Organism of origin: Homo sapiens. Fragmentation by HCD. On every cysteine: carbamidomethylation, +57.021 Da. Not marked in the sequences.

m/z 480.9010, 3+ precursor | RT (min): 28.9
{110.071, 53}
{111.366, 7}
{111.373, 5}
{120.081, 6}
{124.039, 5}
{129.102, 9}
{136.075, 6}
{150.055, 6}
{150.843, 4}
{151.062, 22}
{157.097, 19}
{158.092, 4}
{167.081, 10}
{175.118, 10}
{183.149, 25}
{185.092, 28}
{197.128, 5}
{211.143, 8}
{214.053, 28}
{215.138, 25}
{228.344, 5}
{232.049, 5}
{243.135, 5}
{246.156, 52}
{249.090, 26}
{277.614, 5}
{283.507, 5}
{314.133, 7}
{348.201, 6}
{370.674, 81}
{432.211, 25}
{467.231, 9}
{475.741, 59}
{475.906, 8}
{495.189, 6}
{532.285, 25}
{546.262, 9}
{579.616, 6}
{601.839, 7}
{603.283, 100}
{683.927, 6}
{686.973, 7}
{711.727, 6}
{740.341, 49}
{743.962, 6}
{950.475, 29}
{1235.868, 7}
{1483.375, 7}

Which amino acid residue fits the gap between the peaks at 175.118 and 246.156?
The gap amounts to 71.038; the matching residue is alanine (A) at residue mass 71.037.

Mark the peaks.
immonium H 110.071; y1-17 158.092; y1 175.118; internal IP-28 183.149; b2-64 185.092; internal IP 211.143; internal EI-28 215.138; internal EI 243.135; y2 246.156; b2 249.090; b3-64 314.133; internal PIH 348.201; y7(2+) 370.674; y9-17(2+) 467.231; y9(2+) 475.741; y10(2+) 532.285; y5 546.262; y6 603.283; y7 740.341; y9 950.475

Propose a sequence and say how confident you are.
TM(ox)EIPIHGNGEAR
Assignment confidence: 0.99

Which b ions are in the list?
b2.

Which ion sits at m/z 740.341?
The peak at m/z 740.341 is assigned to y7, which represents the last 7 residues (HGNGEAR), charge 1+.

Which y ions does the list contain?
y1, y2, y5, y6, y7, y9 and y10.